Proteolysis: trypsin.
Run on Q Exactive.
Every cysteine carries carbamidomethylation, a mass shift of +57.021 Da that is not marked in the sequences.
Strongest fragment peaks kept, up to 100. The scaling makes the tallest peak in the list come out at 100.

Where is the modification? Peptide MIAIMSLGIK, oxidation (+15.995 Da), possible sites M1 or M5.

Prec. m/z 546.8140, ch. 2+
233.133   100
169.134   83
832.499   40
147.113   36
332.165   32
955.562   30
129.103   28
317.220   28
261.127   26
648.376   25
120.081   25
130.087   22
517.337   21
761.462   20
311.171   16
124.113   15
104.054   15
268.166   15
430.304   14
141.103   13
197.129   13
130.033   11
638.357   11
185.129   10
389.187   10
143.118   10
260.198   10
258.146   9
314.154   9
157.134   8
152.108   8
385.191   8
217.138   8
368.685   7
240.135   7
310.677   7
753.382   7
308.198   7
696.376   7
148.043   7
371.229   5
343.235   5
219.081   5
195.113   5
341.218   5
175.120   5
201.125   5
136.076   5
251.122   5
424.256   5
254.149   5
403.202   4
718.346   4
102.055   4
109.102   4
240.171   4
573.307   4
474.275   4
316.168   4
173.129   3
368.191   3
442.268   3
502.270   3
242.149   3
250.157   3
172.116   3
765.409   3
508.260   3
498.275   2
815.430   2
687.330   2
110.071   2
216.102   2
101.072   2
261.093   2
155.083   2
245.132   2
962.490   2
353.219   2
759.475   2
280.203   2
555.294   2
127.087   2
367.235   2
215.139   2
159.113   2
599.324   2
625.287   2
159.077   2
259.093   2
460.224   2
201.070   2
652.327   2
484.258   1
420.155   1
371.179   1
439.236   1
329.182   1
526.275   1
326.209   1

b2 at 261.127, b3 at 332.165 and y8 at 832.499: consistent with M1, not with M5. The site turns out to be M1: M[+15.9949]IAIMSLGIK.

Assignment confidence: 0.99
Ion assignments:
mz,ion
147.11,y1
260.20,y2
317.22,y3
430.30,y4
517.34,y5
648.38,y6
761.46,y7
832.50,y8
261.13,b2
332.17,b3
129.10,y1-H2O
130.09,y1-NH3
197.13,b2-CH4SO
268.17,b3-CH4SO
314.15,b3-H2O
599.32,b6-CH4SO
233.13,a2
157.13,internal-IA-CO
173.13,internal-SL-CO
185.13,internal-IA
201.07,internal-MS-H2O
201.13,internal-SL
217.14,internal-IM-CO
219.08,internal-MS
240.14,internal-SLG-H2O
245.13,internal-IM
258.15,internal-SLG
316.17,internal-AIM
371.23,internal-SLGI
389.19,internal-MSLG
403.20,internal-AIMS
104.05,immonium M